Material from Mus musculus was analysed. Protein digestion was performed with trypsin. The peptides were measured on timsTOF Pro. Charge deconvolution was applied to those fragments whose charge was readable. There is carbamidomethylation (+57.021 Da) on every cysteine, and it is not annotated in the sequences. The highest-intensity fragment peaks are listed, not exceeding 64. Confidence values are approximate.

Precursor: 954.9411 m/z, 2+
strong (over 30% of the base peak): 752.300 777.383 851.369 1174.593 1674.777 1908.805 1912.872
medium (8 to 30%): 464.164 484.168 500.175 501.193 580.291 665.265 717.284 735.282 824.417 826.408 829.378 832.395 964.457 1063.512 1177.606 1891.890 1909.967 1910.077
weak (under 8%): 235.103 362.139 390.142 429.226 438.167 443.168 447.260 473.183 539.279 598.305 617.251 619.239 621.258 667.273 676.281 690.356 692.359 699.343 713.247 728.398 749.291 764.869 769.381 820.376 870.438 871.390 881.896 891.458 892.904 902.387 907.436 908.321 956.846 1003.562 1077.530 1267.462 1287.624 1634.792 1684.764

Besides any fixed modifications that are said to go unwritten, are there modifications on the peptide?
Yes, it carries deamidation on N4.

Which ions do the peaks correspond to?
665.27 = y5 | 752.30 = y6 +S | 851.37 = y7 +V | 964.46 = y8 +I | 1077.53 = y9 +I | 539.28 = y9++ | 1174.59 = y10 +P | 1674.78 = y15 | 621.26 = b6 | 735.28 = b7 +N | 829.38 = y15-NH3++ | 717.28 = b7-H2O | 501.19 = int(PN[Deamidated]SSN)

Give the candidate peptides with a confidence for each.
FSPN[Deamidated]SSNPIIVSCGWDK, 0.85; or FSPNSSN[Deamidated]PIIVSCGWDK, 0.15
The peaks do not settle the modification site.

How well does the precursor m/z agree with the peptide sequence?
The computed m/z is 954.9435; the error is therefore -2.5 ppm.